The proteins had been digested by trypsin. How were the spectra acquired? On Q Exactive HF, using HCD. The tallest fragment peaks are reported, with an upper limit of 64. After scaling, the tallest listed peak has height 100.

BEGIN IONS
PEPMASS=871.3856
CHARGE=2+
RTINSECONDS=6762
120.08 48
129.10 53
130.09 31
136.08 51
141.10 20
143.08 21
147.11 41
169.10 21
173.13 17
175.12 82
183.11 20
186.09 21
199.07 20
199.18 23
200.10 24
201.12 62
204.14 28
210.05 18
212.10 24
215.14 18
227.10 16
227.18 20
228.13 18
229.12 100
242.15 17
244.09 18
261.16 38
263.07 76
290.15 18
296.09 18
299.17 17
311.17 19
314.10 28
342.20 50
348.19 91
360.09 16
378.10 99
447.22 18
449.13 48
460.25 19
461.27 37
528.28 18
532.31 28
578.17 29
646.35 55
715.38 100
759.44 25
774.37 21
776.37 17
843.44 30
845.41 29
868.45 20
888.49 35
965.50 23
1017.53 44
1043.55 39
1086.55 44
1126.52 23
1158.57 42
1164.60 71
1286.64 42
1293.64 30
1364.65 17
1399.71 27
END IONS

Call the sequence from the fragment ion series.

Charge 2+ and m/z 871.3856 put the neutral mass of the precursor at 1740.757 Da.

Series: y; read from: C-terminus; start: water plus a proton (19.018):
y1 147.11: +128.09 = K
y2 204.14: +57.03 = G
y3 261.16: +57.02 = G
y4 348.19: +87.03 = S
y5 461.27: +113.08 = L/I
y6 532.31: +71.04 = A
y7 646.35: +114.04 = N
y8 759.44: +113.09 = L/I
y9 888.49: +129.05 = E
y10 1017.53: +129.04 = E
y11 1164.60: +147.07 = F
y12 1293.64: +129.04 = E
Going from the last y ion to the whole peptide (MH+): 448.12 = a gap that this step does not resolve

We read the b series from the N-terminus, starting from a proton (1.007):
b2 263.07: +262.06 = possibly D + M(+15.99), or M + M
b3 378.10: +115.03 = D
b4 449.13: +71.03 = A
b5 578.17: +129.04 = E

Sequence with mass gaps: (262.06 Da)DAEFEELNALSGGK. Each L may be isoleucine.

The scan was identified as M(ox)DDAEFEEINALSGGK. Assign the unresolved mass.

262.06 Da is M(ox)D, whose residues add up to 262.062.
The whole peptide comes to 1740.751 Da, against 1740.757 measured.

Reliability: 99%
Labelled peaks: y(1) at 147.11; y(2) at 204.14; y(3) at 261.16; y(4) at 348.19; y(5) at 461.27; y(6) at 532.31; y(7) at 646.35; y(8) at 759.44; y(9) at 888.49; y(10) at 1017.53; y(11) at 1164.60; y(12) at 1293.64; y(13) at 1364.65; b(2) at 263.07; b(3) at 378.10; b(4) at 449.13; b(5) at 578.17; y(1)-H2O at 129.10; y(1)-NH3 at 130.09; b(2)-CH4SO at 199.07; b(3)-H2O at 360.09; INA internal at 299.17; immonium F at 120.08
Likely also present: EVILQDSLQPQSLDR (2+), giving y(1) at 175.12; b(2) at 229.12; y(2) at 290.15; b(3) at 342.20; y(6) at 715.38; y(7) at 843.44; y(9) at 1043.55; y(10) at 1158.57; y(11) at 1286.64